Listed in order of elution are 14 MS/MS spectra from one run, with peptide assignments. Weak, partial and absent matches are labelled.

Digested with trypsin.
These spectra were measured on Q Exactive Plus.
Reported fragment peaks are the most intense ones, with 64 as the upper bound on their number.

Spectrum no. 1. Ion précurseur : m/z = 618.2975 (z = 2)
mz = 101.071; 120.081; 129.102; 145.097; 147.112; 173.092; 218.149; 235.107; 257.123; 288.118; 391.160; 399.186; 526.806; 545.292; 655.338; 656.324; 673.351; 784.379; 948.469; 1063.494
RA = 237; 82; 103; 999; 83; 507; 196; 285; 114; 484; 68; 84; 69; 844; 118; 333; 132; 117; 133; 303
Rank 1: TADFQQPTEAK
Match probability: 0.99
Could also be: none found
Peak identities:
101.071: immonium Q
120.081: immonium F
129.102: y1-18
145.097: a2
147.112: y1
173.092: b2
218.149: y2
257.123: internal QQ
288.118: b3
391.160: internal DFQ
399.186: internal PTEA
545.292: y5
655.338: y6-18
656.324: y6-17
673.351: y6
784.379: y7-17
948.469: y8
1063.494: y9

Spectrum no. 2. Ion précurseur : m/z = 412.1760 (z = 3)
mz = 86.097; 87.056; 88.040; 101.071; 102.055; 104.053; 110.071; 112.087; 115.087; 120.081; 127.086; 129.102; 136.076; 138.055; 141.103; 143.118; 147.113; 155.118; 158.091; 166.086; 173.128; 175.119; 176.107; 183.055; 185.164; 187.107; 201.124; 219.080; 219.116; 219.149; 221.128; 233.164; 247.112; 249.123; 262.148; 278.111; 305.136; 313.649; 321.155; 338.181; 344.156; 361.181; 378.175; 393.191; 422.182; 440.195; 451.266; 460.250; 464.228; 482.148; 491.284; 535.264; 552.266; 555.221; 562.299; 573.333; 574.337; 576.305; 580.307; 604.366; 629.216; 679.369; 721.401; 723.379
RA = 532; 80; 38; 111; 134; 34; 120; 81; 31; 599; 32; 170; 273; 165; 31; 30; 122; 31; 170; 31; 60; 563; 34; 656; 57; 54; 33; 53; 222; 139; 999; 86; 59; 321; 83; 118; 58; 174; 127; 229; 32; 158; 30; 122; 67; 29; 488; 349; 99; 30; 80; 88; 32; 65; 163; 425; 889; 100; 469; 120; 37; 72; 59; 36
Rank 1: NSEEFAAAMSR + a sodium ion in place of a proton (+21.982 Da) (site open)
Match probability: 0.75
Could also be: other, 0.25
Peak identities:
87.056: a1
102.055: immonium E
104.053: immonium M
112.087: immonium R-17
120.081: immonium F
158.091: y1-17
175.119: y1
262.148: y2
393.191: y3
464.228: y4
482.148: b4
535.264: y5
629.216: b5

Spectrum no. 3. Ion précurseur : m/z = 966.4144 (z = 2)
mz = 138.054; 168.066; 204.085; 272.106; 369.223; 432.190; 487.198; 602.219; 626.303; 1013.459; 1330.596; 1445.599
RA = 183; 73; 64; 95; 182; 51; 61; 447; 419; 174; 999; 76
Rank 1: C[+39.9949]KNTDPGYNC[+57.0215]LPC[+57.0215]PPR
Match probability: 0.40
Could also be: other, 0.60
Peak identities:
272.106: b2
369.223: y3
487.198: b4
602.219: b5
626.303: y5
1013.459: y8
1330.596: y11

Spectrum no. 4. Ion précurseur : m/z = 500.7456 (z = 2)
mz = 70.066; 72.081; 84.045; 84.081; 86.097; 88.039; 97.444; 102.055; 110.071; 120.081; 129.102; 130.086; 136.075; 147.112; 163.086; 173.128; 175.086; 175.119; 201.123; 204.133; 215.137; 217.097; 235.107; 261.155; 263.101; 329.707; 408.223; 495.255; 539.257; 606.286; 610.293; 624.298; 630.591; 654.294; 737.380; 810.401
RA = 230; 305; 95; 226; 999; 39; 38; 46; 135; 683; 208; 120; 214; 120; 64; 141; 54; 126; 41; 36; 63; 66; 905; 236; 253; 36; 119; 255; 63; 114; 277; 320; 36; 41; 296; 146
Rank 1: DFIESFGGK isolated at M+1
Match probability: 0.99
Could also be: none found
Peak identities:
84.045: immonium E-18
84.081: immonium K-17
86.097: immonium L/I
88.039: a1
102.055: immonium E
120.081: immonium F
129.102: y1-18
130.086: y1-17
147.112: y1
204.133: y2
235.107: a2
261.155: y3
263.101: b2
408.223: y4
495.255: y5
606.286: y6-18
624.298: y6
737.380: y7

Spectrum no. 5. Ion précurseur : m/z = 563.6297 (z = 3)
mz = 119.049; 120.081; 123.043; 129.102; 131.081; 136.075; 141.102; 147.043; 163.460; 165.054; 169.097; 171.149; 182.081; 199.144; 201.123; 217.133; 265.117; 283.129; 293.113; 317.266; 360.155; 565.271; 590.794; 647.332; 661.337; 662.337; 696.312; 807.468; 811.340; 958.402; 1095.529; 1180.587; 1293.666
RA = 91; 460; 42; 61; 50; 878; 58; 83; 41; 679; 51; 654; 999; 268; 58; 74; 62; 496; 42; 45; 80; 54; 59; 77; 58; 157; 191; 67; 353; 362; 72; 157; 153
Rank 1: VVETHKIEEDLLTY
Match probability: 0.90
Could also be: none found
Peak identities:
136.075: immonium Y
171.149: a2
182.081: y1
199.144: b2
265.117: y2-18
283.129: y2
590.794: b10^2+
647.332: b11^2+
807.468: b7
1180.587: b10
1293.666: b11

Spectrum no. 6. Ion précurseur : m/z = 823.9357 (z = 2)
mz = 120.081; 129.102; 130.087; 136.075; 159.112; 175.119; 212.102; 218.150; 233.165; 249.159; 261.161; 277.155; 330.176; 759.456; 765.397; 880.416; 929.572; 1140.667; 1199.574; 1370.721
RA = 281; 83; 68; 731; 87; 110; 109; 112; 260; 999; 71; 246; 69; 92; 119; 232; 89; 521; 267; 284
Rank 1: YIDDPNGLEVSIIAK
Match probability: 0.90
Could also be: none found
Peak identities:
129.102: y1-18
130.087: y1-17
136.075: immonium Y
212.102: internal PN
218.150: y2
249.159: a2
277.155: b2
759.456: y7
929.572: y9
1140.667: y11
1370.721: y13

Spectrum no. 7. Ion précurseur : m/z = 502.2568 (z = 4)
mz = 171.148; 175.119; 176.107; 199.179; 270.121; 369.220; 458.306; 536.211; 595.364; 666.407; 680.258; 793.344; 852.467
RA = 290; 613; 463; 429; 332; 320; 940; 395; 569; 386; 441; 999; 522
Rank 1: GSPHGEDLLFTDAAHGLLR
Match probability: 0.90
Could also be: none found
Peak identities:
175.119: y1
369.220: y7^2+
458.306: y4
536.211: internal PHGED
595.364: y5
666.407: y6
680.258: b7
793.344: b8
852.467: y8

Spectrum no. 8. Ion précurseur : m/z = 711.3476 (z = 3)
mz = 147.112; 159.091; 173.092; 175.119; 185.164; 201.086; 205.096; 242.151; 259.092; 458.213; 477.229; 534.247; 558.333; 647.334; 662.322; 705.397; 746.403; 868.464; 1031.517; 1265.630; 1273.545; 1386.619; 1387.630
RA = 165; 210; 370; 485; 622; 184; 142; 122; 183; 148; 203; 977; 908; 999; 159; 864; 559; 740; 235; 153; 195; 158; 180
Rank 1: AEETGEHLYWGLVLGSQDK
Match probability: 0.90
Could also be: none found
Peak identities:
147.112: y1
159.091: immonium W
173.092: a2
201.086: b2
259.092: internal EE
477.229: y4
534.247: y5
647.334: y6
746.403: y7
1273.545: b11
1386.619: b12
1387.630: b12 iso1

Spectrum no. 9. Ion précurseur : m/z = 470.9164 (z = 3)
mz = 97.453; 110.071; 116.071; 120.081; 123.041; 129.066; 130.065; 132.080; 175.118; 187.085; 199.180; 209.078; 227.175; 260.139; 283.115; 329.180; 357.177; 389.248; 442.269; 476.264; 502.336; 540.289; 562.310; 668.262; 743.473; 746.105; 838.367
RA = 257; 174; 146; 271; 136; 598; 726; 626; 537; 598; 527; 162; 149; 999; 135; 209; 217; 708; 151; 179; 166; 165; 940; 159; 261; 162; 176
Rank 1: TWTAADVAAIITR plus a sodium ion in place of a proton (+21.982 Da), site not determined
Match probability: 0.90
Could also be: none found
Peak identities:
175.118: y1
199.180: internal II-28
227.175: internal II
260.139: a2
389.248: y3
476.264: y9^2+
502.336: y4
562.310: y11^2+
668.262: b6
743.473: y7
838.367: b8

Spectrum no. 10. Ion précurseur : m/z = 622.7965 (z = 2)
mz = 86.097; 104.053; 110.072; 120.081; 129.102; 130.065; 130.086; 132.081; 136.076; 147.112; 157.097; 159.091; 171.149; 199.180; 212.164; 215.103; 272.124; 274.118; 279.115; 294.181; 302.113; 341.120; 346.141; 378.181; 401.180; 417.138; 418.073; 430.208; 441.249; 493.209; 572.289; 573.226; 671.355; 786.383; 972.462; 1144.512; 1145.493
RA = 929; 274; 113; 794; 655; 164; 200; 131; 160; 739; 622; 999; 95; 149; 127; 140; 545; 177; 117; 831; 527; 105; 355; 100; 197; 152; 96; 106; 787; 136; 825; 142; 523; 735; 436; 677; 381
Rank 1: VGDWDVMFFK isolated at M+1
Match probability: 0.99
Could also be: none found
Peak identities:
104.053: immonium M
120.081: immonium F
129.102: a2
130.086: y1-17
147.112: y1
157.097: b2
159.091: immonium W
215.103: internal DV
272.124: b3
274.118: internal DW-28
279.115: internal MF
294.181: y2
302.113: internal DW
346.141: internal DVM
378.181: internal VMF
401.180: internal WDV
417.138: internal DWD
441.249: y3
493.209: internal DVMF
572.289: y4
573.226: b5
671.355: y5
786.383: y6
972.462: y7
1144.512: y9

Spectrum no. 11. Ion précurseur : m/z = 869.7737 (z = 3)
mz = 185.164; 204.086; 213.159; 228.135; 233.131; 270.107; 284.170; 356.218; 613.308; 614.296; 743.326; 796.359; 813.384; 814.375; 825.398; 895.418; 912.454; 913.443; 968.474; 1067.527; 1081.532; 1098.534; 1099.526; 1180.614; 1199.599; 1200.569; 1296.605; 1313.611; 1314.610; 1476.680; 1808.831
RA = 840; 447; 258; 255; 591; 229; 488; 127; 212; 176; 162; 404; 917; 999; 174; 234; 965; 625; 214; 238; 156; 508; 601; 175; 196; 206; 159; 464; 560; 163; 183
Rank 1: VLGPDSAANLELINTWVAENTN[+0.9840]HK
Match probability: 0.40
Could also be: VLGPDSAANLELIN[+0.9840]TWVAENTNHK, 0.30; VLGPDSAANLELINTWVAEN[+0.9840]TNHK, 0.15; VLGPDSAAN[+0.9840]LELINTWVAENTNHK, 0.05
Peak identities, assuming the first:
185.164: a2
213.159: b2
228.135: internal NL
270.107: internal GPD
284.170: y2
356.218: internal LEL
614.296: y5
743.326: y6
796.359: y7-18
814.375: y7
825.398: b9
895.418: y8-18
913.443: y8
1067.527: b11
1099.526: y9
1180.614: b12
1200.569: y10
1296.605: y11-18
1314.610: y11

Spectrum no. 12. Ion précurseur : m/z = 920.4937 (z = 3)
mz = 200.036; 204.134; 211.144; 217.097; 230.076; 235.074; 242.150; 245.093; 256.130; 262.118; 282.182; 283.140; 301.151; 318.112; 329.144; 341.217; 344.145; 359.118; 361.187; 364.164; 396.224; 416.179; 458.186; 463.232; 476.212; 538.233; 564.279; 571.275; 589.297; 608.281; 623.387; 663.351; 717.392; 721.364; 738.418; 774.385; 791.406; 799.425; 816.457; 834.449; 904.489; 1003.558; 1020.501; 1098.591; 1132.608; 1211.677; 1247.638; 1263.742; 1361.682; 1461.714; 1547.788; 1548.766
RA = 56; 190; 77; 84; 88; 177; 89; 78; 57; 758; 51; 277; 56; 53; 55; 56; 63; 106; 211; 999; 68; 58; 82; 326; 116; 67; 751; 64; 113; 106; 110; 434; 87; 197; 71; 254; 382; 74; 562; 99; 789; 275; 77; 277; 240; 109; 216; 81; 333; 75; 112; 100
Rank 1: FNVDLKVPNAISVNDEVLQVTVC[+57.0215]GK isolated at M+1
Match probability: 0.90
Could also be: none found
Peak identities:
204.134: y2
230.076: internal ND
242.150: internal LQ
245.093: b2-17
262.118: b2
283.140: internal PNA
301.151: internal SVN
329.144: internal NVD
341.217: internal VLQ
344.145: internal DEV
359.118: internal NDE
361.187: b3
364.164: y3
396.224: internal PNAI
416.179: internal SVND
458.186: internal VNDE
463.232: y4
476.212: b4
564.279: y5
589.297: b5
663.351: y6
717.392: b6
774.385: y14^2+
791.406: y7
816.457: b7
904.489: y8
1003.558: y9
1098.591: b10
1132.608: y10
1211.677: b11
1247.638: y11
1361.682: y12

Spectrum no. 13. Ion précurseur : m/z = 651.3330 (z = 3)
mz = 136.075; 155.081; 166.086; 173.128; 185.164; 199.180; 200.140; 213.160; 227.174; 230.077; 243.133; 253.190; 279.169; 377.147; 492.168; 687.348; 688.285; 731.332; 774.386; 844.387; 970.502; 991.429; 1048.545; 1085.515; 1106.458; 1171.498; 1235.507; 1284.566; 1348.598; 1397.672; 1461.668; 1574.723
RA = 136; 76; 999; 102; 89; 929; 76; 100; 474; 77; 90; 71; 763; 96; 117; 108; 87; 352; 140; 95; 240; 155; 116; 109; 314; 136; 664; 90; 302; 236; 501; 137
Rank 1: ILEDM[+15.9949]RPVDNFDLVLF
Match probability: 0.99
Could also be: none found
Peak identities:
166.086: y1
185.164: internal LV-28
199.180: a2
213.160: internal LV
227.174: b2
230.077: internal DN
243.133: internal LE
279.169: y2
377.147: internal DNF
492.168: internal DNFD
731.332: b12^2+
774.386: b6
970.502: b8
1085.515: b9
1397.672: b12-64
1461.668: b12
1574.723: b13

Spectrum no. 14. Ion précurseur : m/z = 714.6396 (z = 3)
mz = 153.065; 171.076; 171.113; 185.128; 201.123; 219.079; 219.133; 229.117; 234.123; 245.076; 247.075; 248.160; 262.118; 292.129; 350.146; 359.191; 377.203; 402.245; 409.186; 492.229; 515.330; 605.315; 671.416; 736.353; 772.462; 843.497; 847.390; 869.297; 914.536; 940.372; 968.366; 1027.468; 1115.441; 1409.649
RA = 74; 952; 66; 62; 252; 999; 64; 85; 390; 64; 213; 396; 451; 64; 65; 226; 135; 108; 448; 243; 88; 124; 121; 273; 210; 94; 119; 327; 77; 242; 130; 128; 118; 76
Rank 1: DMEDLENVFYQMIDETK + a sodium ion in place of a proton (+21.982 Da) (site open)
Match probability: 0.90
Could also be: none found
Peak identities:
201.123: internal DL-28
219.079: a2
229.117: internal DL
245.076: internal DE
247.075: b2
248.160: y2
292.129: internal YQ
359.191: y3-18
377.203: y3
492.229: y4
605.315: y5
736.353: y6
847.390: y7-17
869.297: b7
940.372: a8
968.366: b8
1027.468: y8
1115.441: b9